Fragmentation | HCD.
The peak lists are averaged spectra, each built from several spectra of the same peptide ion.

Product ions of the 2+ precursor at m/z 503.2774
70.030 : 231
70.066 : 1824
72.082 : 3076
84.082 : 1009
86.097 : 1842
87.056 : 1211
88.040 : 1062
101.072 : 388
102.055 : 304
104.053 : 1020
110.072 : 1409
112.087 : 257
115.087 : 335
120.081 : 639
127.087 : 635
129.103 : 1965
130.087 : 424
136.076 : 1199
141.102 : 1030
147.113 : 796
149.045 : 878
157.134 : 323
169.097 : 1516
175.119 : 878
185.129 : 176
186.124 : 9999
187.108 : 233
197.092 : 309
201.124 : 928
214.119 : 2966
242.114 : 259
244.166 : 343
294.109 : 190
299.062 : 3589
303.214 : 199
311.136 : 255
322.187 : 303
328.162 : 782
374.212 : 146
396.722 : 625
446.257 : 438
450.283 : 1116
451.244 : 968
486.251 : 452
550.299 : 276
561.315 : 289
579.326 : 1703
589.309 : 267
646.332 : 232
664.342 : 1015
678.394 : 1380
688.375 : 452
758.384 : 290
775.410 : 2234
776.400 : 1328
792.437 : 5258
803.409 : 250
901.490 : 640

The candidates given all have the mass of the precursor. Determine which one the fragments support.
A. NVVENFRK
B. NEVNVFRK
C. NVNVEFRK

Option C. A count of matched b and y ions gives 7 for A, 4 for B and 10 for C.

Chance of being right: 99%
Peak assignments: 147.113 (y1), 303.214 (y2), 450.283 (y3), 579.326 (y4), 678.394 (y5), 792.437 (y6), 396.722 (y6²⁺), 446.257 (y7²⁺), 214.119 (b2), 328.162 (b3), 129.103 (y1-H2O), 130.087 (y1-NH3), 561.315 (y4-H2O), 775.410 (y6-NH3), 197.092 (b2-NH3), 311.136 (b3-NH3), 87.056 (a1), 186.124 (a2), 72.082 (imm. V), 84.082 (imm. K-NH3), 102.055 (imm. E), 112.087 (imm. R-NH3), 120.081 (imm. F), 776.400 (y6-NH3 13C)